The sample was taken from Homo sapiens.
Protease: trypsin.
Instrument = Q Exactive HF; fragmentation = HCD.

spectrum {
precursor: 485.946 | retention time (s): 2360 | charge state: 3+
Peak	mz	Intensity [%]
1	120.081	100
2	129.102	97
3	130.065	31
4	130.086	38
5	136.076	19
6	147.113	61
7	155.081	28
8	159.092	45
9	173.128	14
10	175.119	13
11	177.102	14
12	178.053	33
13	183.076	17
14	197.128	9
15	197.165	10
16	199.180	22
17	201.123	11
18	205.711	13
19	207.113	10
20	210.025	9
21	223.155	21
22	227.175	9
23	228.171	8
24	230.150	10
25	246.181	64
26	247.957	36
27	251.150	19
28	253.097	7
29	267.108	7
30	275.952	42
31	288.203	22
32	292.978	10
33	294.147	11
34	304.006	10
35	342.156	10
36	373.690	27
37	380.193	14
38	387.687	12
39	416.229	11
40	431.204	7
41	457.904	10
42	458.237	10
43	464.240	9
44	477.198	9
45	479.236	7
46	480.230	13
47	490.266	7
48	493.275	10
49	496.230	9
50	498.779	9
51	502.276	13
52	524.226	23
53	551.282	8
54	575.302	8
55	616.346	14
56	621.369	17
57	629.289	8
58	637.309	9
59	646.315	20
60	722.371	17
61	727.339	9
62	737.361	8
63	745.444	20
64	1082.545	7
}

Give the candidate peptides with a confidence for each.
1. KLLEHLFDVDVK (prob. 99%)

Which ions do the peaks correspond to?
ion	m/z
y1	147.113
y2	246.181
y5	575.302
y6	722.371
y9++	551.282
b5	621.369
b8++	498.779
y1-H2O	129.102
y1-NH3	130.086
y2-H2O	228.171
b8-NH3++	490.266
internal LEH	380.193
internal FDVD	477.198
internal LLEH	493.275
immonium F	120.081

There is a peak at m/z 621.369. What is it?
Peak at m/z 621.369, assigned b5: the first 5 residues (KLLEH), charge 1+.

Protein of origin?
NACHT, LRR and PYD domains-containing protein 14 (NLRP14, Q86W24), residues 160 to 171.

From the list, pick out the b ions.
b5 and b8.